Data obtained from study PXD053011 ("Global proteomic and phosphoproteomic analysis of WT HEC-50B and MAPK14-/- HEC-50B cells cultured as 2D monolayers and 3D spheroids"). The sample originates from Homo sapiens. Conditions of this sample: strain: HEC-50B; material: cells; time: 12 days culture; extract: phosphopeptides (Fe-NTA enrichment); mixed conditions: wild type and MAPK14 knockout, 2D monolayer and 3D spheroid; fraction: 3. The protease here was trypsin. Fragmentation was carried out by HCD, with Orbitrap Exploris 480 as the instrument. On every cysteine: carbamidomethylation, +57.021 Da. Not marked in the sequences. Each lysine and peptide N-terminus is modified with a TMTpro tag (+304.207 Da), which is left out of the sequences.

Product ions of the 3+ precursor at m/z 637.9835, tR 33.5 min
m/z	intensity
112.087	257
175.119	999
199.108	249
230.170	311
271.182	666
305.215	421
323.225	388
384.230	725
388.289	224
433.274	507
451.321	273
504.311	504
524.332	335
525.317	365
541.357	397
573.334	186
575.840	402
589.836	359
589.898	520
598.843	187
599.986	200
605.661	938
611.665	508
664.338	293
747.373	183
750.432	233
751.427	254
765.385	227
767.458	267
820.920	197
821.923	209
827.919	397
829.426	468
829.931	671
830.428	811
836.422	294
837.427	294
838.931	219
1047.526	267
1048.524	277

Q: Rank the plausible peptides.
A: {"QACTAQT(ph)PEPLRR": "almost certain"}

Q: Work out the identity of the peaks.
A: 175.119 is y1 +R; 541.357 is y4 +PLR; 271.182 is y4 2+; 767.458 is y6 +PE; 384.230 is y6 2+; 433.274 is b1 +Q; 504.311 is b2 +A; 664.338 is b3 +C; 765.385 is b4 +T; 836.422 is b5 +A; 524.332 is y4-NH3; 750.432 is y6-NH3; 747.373 is b4-H2O; 1047.526 is b7-H3PO4; 112.087 is Imm-R-NH3; 305.215 is cleaved tag; 837.427 is b5 isotope; 1048.524 is b7-H3PO4 isotope